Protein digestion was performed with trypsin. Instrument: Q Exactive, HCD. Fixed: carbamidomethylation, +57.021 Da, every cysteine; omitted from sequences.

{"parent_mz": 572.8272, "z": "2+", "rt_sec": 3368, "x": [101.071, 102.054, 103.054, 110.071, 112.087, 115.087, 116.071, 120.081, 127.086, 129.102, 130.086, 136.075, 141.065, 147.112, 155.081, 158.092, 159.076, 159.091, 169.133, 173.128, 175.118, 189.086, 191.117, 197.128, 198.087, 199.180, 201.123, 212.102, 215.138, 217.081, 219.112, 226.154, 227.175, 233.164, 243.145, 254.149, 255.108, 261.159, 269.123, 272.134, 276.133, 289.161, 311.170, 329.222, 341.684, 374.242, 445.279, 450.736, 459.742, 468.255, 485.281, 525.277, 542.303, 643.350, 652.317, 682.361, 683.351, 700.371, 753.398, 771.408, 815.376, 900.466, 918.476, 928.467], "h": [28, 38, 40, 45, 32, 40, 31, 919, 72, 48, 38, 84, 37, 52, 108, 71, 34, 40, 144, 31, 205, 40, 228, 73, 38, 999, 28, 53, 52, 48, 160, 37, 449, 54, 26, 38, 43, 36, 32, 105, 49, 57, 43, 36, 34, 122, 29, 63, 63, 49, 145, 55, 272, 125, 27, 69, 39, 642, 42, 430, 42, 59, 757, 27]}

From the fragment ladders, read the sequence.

From precursor m/z 572.8272 and charge 2+, the neutral mass comes to 1143.640 Da.

y ions: C-terminus first, starting mass water plus a proton (19.018):
y1 175.118: +156.100 = R
y2 289.161: +114.043 = N
y4 485.281: +196.120 = maybe P + V; order not shown
y5 542.303: +57.022 = G
y6 643.350: +101.047 = T
y7 700.371: +57.021 = G
y8 771.408: +71.037 = A
y9 918.476: +147.068 = F
Mass difference, last y ion to MH+: 226.17 = a mass that would fit L/I + L/I

b ladder (N-terminus first), start = proton (1.007):
b2 227.175: +226.168 = a mass that would fit L/I + L/I
b3 374.242: +147.067 = F
b4 445.279: +71.037 = A

That gives {226.168}FAGTG{196.120}NR; these steps do not settle the rest.

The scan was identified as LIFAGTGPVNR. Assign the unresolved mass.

Gap 226.168 -> LI (226.168)
Gap 196.120 -> PV (196.121)
The whole peptide comes to 1143.640 Da, against 1143.640 measured.

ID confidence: near certain, 99%
Annotated peaks: {"199.180": "a2+", "120.081": "imm F", "918.476": "y9+", "700.371": "y7+", "227.175": "b2+", "771.408": "y8+", "542.303": "y5+", "191.117": "int(FA-CO)", "175.118": "y1+", "219.112": "int(FA)", "485.281": "y4+", "169.133": "int(PV-CO)", "643.350": "y6+", "374.242": "b3+", "155.081": "int(GP)", "272.134": "y2-NH3+", "197.128": "int(PV)", "127.086": "int(GP-CO)", "158.092": "y1-NH3+", "682.361": "y7-H2O+", "459.742": "y9++", "450.736": "y9-H2O++", "900.466": "y9-H2O+", "289.161": "y2+", "525.277": "y5-NH3+", "233.164": "int(IF-CO)", "468.255": "y4-NH3+", "276.133": "int(FAG)", "311.170": "int(PVN)", "753.398": "y8-H2O+", "683.351": "y7-NH3+", "254.149": "int(GPV)", "141.065": "int(GT-H2O)", "261.159": "int(IF)", "159.076": "int(GT)", "341.684": "y7-H2O++", "112.087": "imm R-NH3", "445.279": "b4+"}